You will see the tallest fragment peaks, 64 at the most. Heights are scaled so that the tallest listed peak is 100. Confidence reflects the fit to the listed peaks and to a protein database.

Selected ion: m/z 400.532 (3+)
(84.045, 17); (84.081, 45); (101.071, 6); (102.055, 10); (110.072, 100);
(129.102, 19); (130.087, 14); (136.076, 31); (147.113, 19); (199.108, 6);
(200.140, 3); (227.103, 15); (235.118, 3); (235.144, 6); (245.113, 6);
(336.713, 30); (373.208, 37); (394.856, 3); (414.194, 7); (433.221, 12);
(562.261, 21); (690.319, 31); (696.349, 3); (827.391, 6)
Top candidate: RFEEQHPEK [0.99]
Chemical formula: C52H78N16O17; Calculated mass: 1198.5731 Da; Backbone bonds with an ion: 5 of 8; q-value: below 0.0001; From protein: Beta-ketoacyl-acyl-carrier-protein synthase I (PP_4379, Q88ES4); Residues: 250-258; Organism: Pseudomonas putida
Fragment matches:
84.045  imm(E-H2O)
84.081  imm(K-NH3)
101.071  imm(Q)
102.055  imm(E)
110.072  imm(H)
129.102  y1-H2O
130.087  y1-NH3
147.113  y1
199.108  internal PE-CO
227.103  internal PE
235.118  internal HP
373.208  y3
394.856  parent-NH3^3
414.194  b6^2
433.221  b3
562.261  b4
690.319  b5
827.391  b6

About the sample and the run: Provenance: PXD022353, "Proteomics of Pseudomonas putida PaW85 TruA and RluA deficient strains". Species: Pseudomonas putida KT2440. Conditions of this sample: strain: PaW85 (KT2440 isogenic); material: whole cells; genotype: truA deletion; medium: M9 glucose + casamino acids; time: mid-log phase. Protein cleavage by trypsin. Data were collected on LTQ Orbitrap XL.